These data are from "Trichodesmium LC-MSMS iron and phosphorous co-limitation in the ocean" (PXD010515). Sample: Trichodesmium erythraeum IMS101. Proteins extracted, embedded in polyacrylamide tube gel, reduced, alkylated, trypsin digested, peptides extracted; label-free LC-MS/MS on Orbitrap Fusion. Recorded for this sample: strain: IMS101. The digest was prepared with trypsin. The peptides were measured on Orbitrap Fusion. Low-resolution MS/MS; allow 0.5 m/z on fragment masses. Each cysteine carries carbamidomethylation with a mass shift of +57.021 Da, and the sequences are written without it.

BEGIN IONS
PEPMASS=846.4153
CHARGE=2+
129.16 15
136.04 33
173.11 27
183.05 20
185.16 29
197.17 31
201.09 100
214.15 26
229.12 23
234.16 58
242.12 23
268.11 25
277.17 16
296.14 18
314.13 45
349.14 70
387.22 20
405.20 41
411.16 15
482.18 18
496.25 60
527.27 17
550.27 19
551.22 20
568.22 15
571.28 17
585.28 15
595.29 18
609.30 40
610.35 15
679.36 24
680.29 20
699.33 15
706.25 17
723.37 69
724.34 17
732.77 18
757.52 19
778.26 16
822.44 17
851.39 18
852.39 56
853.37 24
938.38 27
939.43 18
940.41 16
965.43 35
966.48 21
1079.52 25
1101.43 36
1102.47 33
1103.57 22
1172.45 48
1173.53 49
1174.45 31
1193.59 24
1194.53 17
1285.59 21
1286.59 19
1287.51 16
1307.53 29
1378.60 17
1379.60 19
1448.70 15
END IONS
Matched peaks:
- 234.16: y2
- 349.14: y3
- 496.25: y4
- 609.30: y5
- 723.37: y6
- 852.39: y7
- 965.43: y8
- 1079.52: y9
- 1193.59: y10
- 1307.53: y11
- 1378.60: y12
- 201.09: b2
- 314.13: b3
- 129.16: y1-18
- 706.25: y6-17
- 183.05: b2-18
- 296.14: b3-18
- 482.18: b5-17
- 595.29: b6-18
- 822.44: b8-18
- 173.11: a2
- 585.28: a6
- 699.33: a7
- 610.35: y5 isotope
- 724.34: y6 isotope
- 853.37: y7 isotope
- 966.48: y8 isotope
- 1194.53: y10 isotope
Peptide candidates: {"EAIANNNLENLFDSK": "confident"}
Modifications: none | Chemical formula: C72H114N20O27 | Monoisotopic mass: 1690.8162 Da | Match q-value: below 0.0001 | Protein match: Sulfotransferase (Tery_1486, Q115Q0) | Protein positions: 265-279 | Observed mass: 1690.816 Da